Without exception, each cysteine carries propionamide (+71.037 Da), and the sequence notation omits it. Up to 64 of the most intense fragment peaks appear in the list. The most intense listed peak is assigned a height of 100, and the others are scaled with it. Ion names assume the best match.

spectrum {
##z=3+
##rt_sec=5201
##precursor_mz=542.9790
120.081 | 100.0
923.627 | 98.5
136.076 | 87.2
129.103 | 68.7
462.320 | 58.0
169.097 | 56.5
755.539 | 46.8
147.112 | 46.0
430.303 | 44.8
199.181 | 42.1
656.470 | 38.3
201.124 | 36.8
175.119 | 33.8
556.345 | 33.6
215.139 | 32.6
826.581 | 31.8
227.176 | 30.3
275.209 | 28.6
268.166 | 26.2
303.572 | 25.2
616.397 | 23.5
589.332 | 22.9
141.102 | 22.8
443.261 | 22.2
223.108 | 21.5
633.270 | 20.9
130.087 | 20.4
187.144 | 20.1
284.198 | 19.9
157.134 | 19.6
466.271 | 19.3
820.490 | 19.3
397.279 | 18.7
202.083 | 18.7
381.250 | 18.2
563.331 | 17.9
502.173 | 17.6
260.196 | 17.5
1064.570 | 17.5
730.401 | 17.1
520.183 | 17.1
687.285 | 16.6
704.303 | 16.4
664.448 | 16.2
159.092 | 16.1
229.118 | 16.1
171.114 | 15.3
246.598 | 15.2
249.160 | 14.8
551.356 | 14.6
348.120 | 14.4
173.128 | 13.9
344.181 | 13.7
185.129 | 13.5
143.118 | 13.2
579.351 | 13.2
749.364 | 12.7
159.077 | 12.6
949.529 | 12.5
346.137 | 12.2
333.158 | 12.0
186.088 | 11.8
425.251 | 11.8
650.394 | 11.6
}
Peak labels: y(1) = 147.112; y(2) = 260.196; y(3)^2+ = 187.144; y(4) = 430.303; y(6) = 656.470; y(7) = 755.539; y(8) = 826.581; y(9) = 923.627; y(9)^2+ = 462.320; b(2) = 202.083; b(4) = 346.137; b(5) = 520.183; b(6) = 633.270; b(7) = 704.303; y(1)-H2O = 129.103; y(1)-NH3 = 130.087; b(5)-H2O = 502.173; b(7)-NH3 = 687.285; internal-PAV = 268.166; internal-AVI = 284.198; internal-PAVI = 381.250; internal-AVII = 397.279; internal-PAVIIG = 551.356
Putative IDs:
1) NSGSCLAPAVIIGLLK, confident
Modifications: only the fixed ones
Cleavages seen: 12 of 15
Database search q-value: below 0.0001
From protein: D-3-phosphoglycerate dehydrogenase (PHGDH, Q5EAD2)
Position in protein: 365-380
Measured neutral mass: 1625.915 Da

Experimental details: The sample comes from Bos taurus. Sample details: strain: German Holstein; material: kidney cortex and medulla; medium: total mixed ration, 15% crude protein. Proteins were proteolysed with trypsin. Mass spectrometer used: Q Exactive HF.